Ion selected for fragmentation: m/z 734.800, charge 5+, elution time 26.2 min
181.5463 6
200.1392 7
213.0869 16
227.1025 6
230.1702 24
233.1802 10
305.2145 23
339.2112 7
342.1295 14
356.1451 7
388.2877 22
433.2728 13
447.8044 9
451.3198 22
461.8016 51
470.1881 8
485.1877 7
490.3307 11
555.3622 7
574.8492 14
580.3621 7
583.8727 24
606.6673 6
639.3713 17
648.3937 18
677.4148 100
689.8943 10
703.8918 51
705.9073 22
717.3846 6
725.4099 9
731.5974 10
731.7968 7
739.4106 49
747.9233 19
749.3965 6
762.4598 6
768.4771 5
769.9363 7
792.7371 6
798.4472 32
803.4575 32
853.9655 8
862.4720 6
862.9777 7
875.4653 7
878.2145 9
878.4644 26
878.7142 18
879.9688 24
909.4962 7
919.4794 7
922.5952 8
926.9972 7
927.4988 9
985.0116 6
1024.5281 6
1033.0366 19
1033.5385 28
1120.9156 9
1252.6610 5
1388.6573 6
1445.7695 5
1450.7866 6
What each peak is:
- 305.21: tag ion
- 339.21: y3 2+
- 342.13: int. PDE
- 356.15: int. PEE
- 451.32: y1
- 470.19: int. PDEQ
- 485.19: int. PEEE
- 555.36: y4 2+
- 580.36: y2
- 583.87: y5 2+
- 606.67: b11 3+
- 648.39: y6 2+
- 677.41: y3
- 705.91: y7 2+
- 769.94: y8 2+
- 798.45: y9 2+
- 803.46: b9 2+
- 853.97: y10-NH3 2+
- 862.47: y10 2+
- 862.98: y10 2+ isotope
- 909.50: b11 2+
- 927.00: y11 2+
- 927.50: y11 2+ isotope
- 1024.53: y13-NH3 2+
- 1033.04: y13 2+
- 1033.54: y13 2+ isotope
Leading candidate: QGK[TMTpro]PEEEAK[TMTpro]PDEQGQDEGK[TMTpro]PEK[TMTpro] - firm
Modifications: a TMTpro tag on K3, a TMTpro tag on K9, a TMTpro tag on K19 and a TMTpro tag on K22 | Elemental formula: C133[13C]28H261N33[15N]8O54 | Intensity explained: 46% | Cleavages seen: 12 of 21 | Order taken from the database: Q1-K9, P10-D11

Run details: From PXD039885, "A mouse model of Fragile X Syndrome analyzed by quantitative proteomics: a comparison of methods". The sample derives from Mus musculus. The study compares seven quantitative proteomics strategies (label-free DDA, BoxCar, DIA, and several TMTpro methods including MS2, SPS-MS3, real-time search and complementary ion quantification) on cerebellum from wild type and Fmr1 knockout mice, a model of Fragile X Syndrome. Four biological replicates per genotype, each pooled from three mice, were prepared. In TMT runs all samples of both genotypes are multiplexed in one run. Sample conditions: material: cerebellum; tmt mix: wild type and Fmr1 knockout. The enzyme used for digestion was trypsin. The spectra come from Orbitrap Eclipse, and fragmentation was by HCD.